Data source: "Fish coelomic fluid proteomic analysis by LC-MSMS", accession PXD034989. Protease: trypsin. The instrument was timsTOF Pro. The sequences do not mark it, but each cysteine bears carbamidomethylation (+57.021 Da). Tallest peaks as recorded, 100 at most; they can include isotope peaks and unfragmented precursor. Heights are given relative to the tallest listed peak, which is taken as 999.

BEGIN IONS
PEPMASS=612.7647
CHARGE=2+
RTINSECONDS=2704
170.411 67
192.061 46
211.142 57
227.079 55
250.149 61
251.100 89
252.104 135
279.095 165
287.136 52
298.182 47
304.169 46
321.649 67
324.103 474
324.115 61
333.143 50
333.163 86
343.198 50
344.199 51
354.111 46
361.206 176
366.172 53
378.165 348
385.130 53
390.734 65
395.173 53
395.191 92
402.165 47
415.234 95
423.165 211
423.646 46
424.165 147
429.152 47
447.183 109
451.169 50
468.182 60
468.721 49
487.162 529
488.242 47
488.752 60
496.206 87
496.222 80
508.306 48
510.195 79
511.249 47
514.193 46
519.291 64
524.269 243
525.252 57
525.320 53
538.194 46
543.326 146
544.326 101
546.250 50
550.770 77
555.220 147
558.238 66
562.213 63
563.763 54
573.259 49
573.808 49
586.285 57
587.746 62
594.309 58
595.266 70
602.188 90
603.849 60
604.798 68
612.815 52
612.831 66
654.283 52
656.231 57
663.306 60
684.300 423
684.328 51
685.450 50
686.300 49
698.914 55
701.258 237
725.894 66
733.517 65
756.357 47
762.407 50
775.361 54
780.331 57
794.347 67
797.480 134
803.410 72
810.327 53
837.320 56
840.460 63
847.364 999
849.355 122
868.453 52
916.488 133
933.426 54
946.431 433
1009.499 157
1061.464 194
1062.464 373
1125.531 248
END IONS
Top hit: YDVYCYVDK, firm, 99%
Chemical formula: C56H77N11O18S | Backbone bonds with an ion: 6 of 8 | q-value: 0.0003 | Order not fixed by the main ion series: V7-K9
Marked peaks: y_6 847.364, int(YCY) 487.162, y_7 946.431, y_5 684.300, b_3 378.165, y_4 524.269, b_5 701.258, int(VYC) 423.165, y_8 1061.464, y_3 361.206, b_2 279.095, a_2 251.100, y_3-H2O 343.198, int(DVYC) 538.194